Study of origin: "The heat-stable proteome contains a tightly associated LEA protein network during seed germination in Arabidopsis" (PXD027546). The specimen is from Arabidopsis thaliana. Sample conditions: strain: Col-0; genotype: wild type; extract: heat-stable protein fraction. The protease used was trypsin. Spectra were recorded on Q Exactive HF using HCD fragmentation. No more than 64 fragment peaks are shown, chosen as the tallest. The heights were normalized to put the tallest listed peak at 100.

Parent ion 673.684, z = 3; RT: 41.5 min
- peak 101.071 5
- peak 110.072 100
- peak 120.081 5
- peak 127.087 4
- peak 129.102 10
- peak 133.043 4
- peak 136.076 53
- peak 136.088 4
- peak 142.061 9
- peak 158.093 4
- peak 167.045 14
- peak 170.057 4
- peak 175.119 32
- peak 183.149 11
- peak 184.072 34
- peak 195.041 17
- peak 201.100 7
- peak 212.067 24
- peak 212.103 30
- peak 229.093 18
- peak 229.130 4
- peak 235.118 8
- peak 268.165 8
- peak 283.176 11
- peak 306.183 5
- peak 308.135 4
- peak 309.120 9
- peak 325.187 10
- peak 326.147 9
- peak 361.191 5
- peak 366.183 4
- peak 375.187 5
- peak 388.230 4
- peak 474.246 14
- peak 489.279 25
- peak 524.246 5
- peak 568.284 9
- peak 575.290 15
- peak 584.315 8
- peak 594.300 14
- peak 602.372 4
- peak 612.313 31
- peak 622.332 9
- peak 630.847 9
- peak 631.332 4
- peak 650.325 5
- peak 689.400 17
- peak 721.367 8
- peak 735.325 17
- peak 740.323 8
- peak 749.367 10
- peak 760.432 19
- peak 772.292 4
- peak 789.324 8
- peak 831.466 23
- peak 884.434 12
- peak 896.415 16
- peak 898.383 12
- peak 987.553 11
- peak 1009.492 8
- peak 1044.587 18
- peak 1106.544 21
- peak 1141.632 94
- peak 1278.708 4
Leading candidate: NNPNLSTHPGGVAASITAAAR
Chance of being right: 99%
Chemical formula: C84H139N29O29
Intensity explained: 53%
Bonds covered: 13 of 20
Precursor neutral mass: 2018.030 Da
Order taken from the database: N4-T7, G11-V12
Marked peaks:
110.072 imm. H
1141.632 y13
175.119 y1
212.103 NP internal
489.279 y5
212.067 b2-NH3
831.466 y9
760.432 y8
1044.587 y12
229.093 b2
689.400 y7
987.553 y11
325.187 PNL internal
309.120 b3-NH3
630.847 y14-H2O²⁺
326.147 b3
235.118 HP internal
201.100 a2
650.325 PNLSTH internal
1278.708 y14
631.332 y14-NH3²⁺
388.230 y4
158.093 y1-NH3
602.372 y6
229.130 y2-NH3
308.135 b3-H2O